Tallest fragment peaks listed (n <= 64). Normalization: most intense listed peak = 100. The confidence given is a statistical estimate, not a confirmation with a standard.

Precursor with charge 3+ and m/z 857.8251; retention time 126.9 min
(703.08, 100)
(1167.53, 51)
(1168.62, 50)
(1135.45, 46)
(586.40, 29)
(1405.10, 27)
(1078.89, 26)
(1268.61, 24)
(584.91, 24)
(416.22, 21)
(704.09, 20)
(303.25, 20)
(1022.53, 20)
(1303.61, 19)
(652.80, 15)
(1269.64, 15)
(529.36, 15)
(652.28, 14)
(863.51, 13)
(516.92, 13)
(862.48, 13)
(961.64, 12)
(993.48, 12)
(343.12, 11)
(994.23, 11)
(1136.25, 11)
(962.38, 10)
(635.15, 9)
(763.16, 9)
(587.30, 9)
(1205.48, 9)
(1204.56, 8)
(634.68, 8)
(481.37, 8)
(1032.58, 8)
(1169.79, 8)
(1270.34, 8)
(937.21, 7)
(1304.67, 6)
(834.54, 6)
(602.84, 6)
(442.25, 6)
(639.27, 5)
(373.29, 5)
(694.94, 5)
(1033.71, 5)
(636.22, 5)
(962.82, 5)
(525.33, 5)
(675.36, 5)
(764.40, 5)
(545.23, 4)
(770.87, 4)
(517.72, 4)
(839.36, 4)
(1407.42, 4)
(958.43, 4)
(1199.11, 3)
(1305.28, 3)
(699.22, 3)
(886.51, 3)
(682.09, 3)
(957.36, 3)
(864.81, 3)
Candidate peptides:
1. (+229.16)-LVTYGVVAGDVTPIEEIGIIGAR (very strong)
Mods: a TMT 6/10/11-plex tag on the N-terminus; Elemental formula: C114[13C]4H196N27[15N]O35; Mass error: +0.5 ppm; Share of listed intensity explained: 67%; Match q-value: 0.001; Observed mass: 2570.453 Da
Labelled peaks: b12++ (703.08), y11 (1167.53), b20++ (1135.45), y6 (586.40), b19++ (1078.89), y12 (1268.61), y4 (416.22), y3 (303.25), b18++ (1022.53), b11 (1303.61), b11++ (652.80), y12 13C (1269.64), y5 (529.36), b15-H2O++ (863.51), b8++ (516.92), b6 (862.48), b7 (961.64), b17++ (993.48), b1 (343.12), y12++ (635.15), y6 13C (587.30), b10 (1204.56), b7++ (481.37), b8 (1032.58), b16++ (937.21), b11 13C (1304.67), a6 (834.54), b2 (442.25), b8 13C (1033.71), b3-H2O (525.33), y13-H2O++ (675.36), b22++ (1199.11), y7 (699.22), y9 (957.36)

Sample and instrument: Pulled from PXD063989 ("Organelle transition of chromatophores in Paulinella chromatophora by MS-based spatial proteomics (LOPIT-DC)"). In terms of species, the sample is from Paulinella chromatophora. The sample: material: cells; channels: 10 differential centrifugation fractions plus whole cell lysate. The digesting enzyme was trypsin. The peptide ions were fragmented by CID; the mass spectrometer was Orbitrap Fusion Lumos. Fragment tolerance: 0.5 m/z.